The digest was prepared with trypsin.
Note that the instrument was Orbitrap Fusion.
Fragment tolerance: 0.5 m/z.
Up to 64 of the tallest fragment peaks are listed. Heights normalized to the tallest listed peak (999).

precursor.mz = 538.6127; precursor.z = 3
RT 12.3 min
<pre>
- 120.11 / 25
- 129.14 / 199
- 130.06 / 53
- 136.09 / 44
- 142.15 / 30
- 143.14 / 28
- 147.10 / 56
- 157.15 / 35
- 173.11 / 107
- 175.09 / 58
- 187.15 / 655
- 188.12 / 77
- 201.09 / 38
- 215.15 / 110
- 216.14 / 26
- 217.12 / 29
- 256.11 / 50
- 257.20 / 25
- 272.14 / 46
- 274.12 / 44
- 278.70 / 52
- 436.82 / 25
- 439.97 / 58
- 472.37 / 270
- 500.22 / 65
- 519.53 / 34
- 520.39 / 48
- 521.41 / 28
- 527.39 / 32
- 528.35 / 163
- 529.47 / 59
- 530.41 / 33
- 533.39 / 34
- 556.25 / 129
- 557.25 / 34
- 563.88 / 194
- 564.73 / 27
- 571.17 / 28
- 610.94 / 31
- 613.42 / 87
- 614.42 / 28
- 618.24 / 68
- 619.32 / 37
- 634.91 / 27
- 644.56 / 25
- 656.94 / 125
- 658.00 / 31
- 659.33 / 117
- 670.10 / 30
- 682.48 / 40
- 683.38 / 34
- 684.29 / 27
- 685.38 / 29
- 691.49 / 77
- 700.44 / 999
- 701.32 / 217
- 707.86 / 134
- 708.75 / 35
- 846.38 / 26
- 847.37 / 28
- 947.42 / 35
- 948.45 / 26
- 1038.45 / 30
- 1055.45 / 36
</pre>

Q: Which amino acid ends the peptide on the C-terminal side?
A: Arginine [R].

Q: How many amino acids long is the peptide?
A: The peptide is 15 residues long.

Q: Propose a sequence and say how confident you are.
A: TISSVAPSAEDQRPR
Confidence: 99%

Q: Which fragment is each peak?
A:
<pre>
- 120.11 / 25 unknown
- 129.14 / 199 unknown
- 130.06 / 53 unknown
- 136.09 / 44 unknown
- 142.15 / 30 unknown
- 143.14 / 28 unknown
- 147.10 / 56 unknown
- 157.15 / 35 unknown
- 173.11 / 107 unknown
- 175.09 / 58 y1
- 187.15 / 655 a2
- 188.12 / 77 unknown
- 201.09 / 38 unknown
- 215.15 / 110 b2
- 216.14 / 26 unknown
- 217.12 / 29 unknown
- 256.11 / 50 unknown
- 257.20 / 25 unknown
- 272.14 / 46 y2
- 274.12 / 44 a3
- 278.70 / 52 unknown
- 436.82 / 25 unknown
- 439.97 / 58 unknown
- 472.37 / 270 b10 2+
- 500.22 / 65 unknown
- 519.53 / 34 unknown
- 520.39 / 48 unknown
- 521.41 / 28 unknown
- 527.39 / 32 unknown
- 528.35 / 163 y9 2+
- 529.47 / 59 unknown
- 530.41 / 33 unknown
- 533.39 / 34 unknown
- 556.25 / 129 y4
- 557.25 / 34 y4 M+1
- 563.88 / 194 y10 2+
- 564.73 / 27 unknown
- 571.17 / 28 unknown
- 610.94 / 31 unknown
- 613.42 / 87 y11 2+
- 614.42 / 28 unknown
- 618.24 / 68 unknown
- 619.32 / 37 unknown
- 634.91 / 27 unknown
- 644.56 / 25 unknown
- 656.94 / 125 y12 2+
- 658.00 / 31 unknown
- 659.33 / 117 unknown
- 670.10 / 30 unknown
- 682.48 / 40 unknown
- 683.38 / 34 unknown
- 684.29 / 27 unknown
- 685.38 / 29 unknown
- 691.49 / 77 unknown
- 700.44 / 999 y13 2+
- 701.32 / 217 unknown
- 707.86 / 134 unknown
- 708.75 / 35 unknown
- 846.38 / 26 unknown
- 847.37 / 28 unknown
- 947.42 / 35 unknown
- 948.45 / 26 unknown
- 1038.45 / 30 unknown
- 1055.45 / 36 y9
</pre>

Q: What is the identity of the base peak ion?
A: The signal at m/z 700.44 corresponds to y13 2+, namely the last 13 residues (SSVAPSAEDQRPR), charge 2+.

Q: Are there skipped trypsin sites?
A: The peptide contains none.